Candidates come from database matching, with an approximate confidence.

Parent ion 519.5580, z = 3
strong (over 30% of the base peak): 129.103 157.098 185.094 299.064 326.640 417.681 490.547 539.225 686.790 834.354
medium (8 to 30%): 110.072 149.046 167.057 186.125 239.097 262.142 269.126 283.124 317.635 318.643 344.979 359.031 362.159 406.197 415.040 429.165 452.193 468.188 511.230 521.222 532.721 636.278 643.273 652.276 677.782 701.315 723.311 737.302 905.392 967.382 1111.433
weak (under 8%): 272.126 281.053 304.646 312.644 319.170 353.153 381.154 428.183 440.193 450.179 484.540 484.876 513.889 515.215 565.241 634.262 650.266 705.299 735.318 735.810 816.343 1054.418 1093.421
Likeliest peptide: SPSGGEHAPSEDSGKD
Confidence: 99%
Formula: C61H93N19O29; Calculated mass: 1555.6387 Da; Matched intensity: 58%; Source protein: Phosphatidylinositol-3-phosphate phosphatase MTMR7 (MTMR7, Q9Y216); Location: 634-649; Protein's organism: Homo sapiens; Measured neutral mass: 1555.652 Da
Peak annotations:
110.072,imm. H
157.098,a2+
185.094,b2+
186.125,int(GK)
262.142,y2+
272.126,b3+
317.635,b7-H2O++
326.640,b7++
353.153,b8-H2O++
362.159,b8++
381.154,int(GGEH)
406.197,y4+
417.681,y8++
428.183,int(PSGGE)
429.165,int(PSED)
490.547,y15+++
515.215,b6+
521.222,y5+
565.241,int(PSGGEH)
634.262,b7-H2O+
643.273,y13++
650.266,y6+
652.276,b7+
677.782,y14-H2O++
686.790,y14++
705.299,b8-H2O+
723.311,b8+
735.318,y15++
737.302,y7+
816.343,y8-H2O+
834.354,y8+
905.392,y9+

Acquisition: Species sampled: Homo sapiens. Precursor fragmentation: HCD.